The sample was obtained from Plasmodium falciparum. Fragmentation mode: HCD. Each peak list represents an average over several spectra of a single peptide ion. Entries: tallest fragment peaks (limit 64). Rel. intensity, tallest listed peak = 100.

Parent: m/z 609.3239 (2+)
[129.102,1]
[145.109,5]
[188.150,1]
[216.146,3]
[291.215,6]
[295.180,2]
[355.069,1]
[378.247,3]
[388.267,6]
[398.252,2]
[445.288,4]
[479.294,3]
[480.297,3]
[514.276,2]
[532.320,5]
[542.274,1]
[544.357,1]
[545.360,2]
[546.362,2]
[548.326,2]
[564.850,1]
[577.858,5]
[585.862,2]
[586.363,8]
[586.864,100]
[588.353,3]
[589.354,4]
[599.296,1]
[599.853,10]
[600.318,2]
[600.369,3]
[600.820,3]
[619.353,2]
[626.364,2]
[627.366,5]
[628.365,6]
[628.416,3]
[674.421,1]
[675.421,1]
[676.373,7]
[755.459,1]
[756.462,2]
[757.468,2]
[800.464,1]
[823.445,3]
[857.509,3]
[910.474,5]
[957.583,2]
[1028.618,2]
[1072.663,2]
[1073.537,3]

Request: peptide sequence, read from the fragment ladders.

At charge 2+, a precursor m/z of 609.3239 gives a neutral mass of 1216.633 Da.

y series from the C-terminal end, starting value H2O + H+ (19.018):
y1 291.215: +272.197 = K(+144.10)
y2 388.267: +97.052 = P
y3 445.288: +57.021 = G
y4 532.320: +87.032 = S
y5 619.353: +87.033 = S
y6 676.373: +57.020 = G
y7 823.445: +147.072 = F
y8 910.474: +87.029 = S
Difference between MH+ and the last y ion: 307.17 = Y with the terminal +144.10

b-ion series, N-terminus onward, starting at 1.007 (a proton):
b? 542.274: +541.267 = an unassigned stretch
b? 599.296: +57.022 = G

The peptide (+144.10)-YSFGSSGPK(+144.10) is the match, with a theoretical mass of 1216.633 Da.

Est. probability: 0.99
Fragment ions:
676.373,y6
388.267,y2
291.215,y1
910.474,y8
145.109,whole tag
532.320,y4
445.288,y3
600.820,precursor-H2O++ isotope
823.445,y7
600.318,precursor-H2O++
619.353,y5
514.276,a3
599.296,b4
542.274,b3